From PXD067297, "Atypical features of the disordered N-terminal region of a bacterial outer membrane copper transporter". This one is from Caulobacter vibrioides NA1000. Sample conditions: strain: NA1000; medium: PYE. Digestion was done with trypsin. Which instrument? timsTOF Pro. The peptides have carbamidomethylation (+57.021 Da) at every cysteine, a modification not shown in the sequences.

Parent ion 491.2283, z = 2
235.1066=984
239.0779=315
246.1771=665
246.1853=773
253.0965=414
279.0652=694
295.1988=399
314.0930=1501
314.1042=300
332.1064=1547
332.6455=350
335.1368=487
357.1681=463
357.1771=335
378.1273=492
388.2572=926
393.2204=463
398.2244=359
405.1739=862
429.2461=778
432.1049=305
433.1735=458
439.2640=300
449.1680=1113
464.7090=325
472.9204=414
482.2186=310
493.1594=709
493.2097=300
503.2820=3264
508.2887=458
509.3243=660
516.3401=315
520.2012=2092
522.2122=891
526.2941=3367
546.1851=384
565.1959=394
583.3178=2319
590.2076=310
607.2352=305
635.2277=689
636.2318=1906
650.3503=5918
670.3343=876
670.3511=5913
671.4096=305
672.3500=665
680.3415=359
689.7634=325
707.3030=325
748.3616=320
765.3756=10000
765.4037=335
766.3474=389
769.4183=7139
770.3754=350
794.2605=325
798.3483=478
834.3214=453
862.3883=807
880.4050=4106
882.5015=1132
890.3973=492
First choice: TDDFDAAVK
Est. probability: 99%
Modifications: none; Error: -3.1 ppm; Share of listed intensity explained: 43%; Bonds covered: 6 of 8; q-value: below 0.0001; Source protein: Fructokinase (CCNA_03849, A0A0H3CE85); Cleavage: one end was not made by the enzyme; Residues the ladder does not order: V8-K9
Peak identities: {"246.1853": "y2 +VK", "388.2572": "y4 +AA", "503.2820": "y5 +D", "650.3503": "y6 +F", "765.3756": "y7 +D", "880.4050": "y8 +D", "332.1064": "b3 +TDD", "862.3883": "y8-H2O", "314.0930": "b3-H2O", "482.2186": "prec-H2O^2", "357.1771": "int. DAAV", "378.1273": "int. DDF", "405.1739": "int. FDAA", "449.1680": "int. DFDA", "493.1594": "int. DDFD"}